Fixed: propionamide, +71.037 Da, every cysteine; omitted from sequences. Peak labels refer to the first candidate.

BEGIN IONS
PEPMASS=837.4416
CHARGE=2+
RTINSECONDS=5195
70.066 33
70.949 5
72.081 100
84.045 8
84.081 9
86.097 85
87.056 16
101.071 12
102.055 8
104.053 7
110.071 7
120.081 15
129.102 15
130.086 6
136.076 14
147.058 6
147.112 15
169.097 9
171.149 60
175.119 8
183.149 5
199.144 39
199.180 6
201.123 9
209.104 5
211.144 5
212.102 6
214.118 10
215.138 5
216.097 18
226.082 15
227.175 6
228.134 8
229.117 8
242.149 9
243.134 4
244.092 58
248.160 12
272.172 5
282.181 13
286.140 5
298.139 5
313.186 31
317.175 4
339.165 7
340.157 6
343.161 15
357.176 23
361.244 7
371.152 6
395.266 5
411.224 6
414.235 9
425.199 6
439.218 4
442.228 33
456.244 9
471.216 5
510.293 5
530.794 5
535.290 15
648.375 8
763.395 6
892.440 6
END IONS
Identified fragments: y1 +K 147.112 | y2 +T 248.160 | y3 +L 361.244 | y4 +C 535.290 | y5 +L 648.375 | y6 +D 763.395 | y7 +E 892.440 | b2 +VV 199.144 | b3 +N 313.186 | b4 +E 442.228 | y1-H2O 129.102 | y1-NH3 130.086 | b4-NH3 425.199 | a2 171.149 | a4 414.235 | DL-CO internal 201.123 | VN internal 214.118 | LT internal 215.138 | NE-CO internal 216.097 | NE-H2O internal 226.082 | IN internal 228.134 | DL internal 229.117 | EI internal 243.134 | NE internal 244.092 | NEI-H2O internal 339.165 | VNE internal 343.161 | NEI internal 357.176 | VNEI internal 456.244 | NEIN internal 471.216 | imm V 72.081 | imm E-H2O 84.045 | imm K-NH3 84.081 | imm L/I 86.097 | imm N 87.056 | imm E 102.055
Likeliest peptide: VVNEINIEDLCLTK
Reliability: very high, 99%
Other candidates: none close
Molecular formula: C72H124N18O25S
Calculated monoisotopic mass: 1672.8706 Da
Matched intensity: 75%
Species: Homo sapiens
Order not shown by the fragments: I5-I7

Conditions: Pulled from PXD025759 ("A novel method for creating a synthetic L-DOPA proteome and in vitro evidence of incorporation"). Sampled organism(s): Homo sapiens. Conditions of this sample: strain: SH-SY5Y; material: cell lysate tryptic digest (pooled, untreated cells); treatment: none (unconverted control digest); dose: none. The proteins had been digested by trypsin. The peptides were measured on Q Exactive.